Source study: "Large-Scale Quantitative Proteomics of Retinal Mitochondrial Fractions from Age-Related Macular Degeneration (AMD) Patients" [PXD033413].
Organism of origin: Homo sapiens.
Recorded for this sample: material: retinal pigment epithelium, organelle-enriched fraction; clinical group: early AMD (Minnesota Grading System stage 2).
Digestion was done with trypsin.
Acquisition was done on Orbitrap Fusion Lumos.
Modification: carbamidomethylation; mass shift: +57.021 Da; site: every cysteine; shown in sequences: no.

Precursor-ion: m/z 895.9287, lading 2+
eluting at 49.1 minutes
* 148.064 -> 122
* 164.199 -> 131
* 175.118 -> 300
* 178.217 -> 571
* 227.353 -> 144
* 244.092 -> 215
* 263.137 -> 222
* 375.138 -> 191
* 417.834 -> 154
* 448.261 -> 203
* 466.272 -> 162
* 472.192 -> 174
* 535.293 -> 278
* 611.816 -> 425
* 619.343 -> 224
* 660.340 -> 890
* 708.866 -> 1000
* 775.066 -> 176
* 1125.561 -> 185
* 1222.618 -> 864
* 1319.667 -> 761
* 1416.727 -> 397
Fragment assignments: {"y_1+ +R": 175.118, "y_3+ +YK": 466.272, "y_10+": 1125.561, "y_11+ +P": 1222.618, "y_11++": 611.816, "y_12+ +P": 1319.667, "y_12++": 660.340, "y_13+ +P": 1416.727, "y_13++": 708.866, "b_2+ +QD": 244.092, "b_3+ +M": 375.138, "b_4+ +P": 472.192}
Top hit: QDMPPPGGYGPIDYKR
Confidence in the match: 90%
Mods: none | Chemical formula: C80H119N21O24S | Calculated mass: 1789.8458 Da | Precursor error: -1.6 ppm | Share of listed intensity explained: 71% | Bond coverage: 7 of 15 | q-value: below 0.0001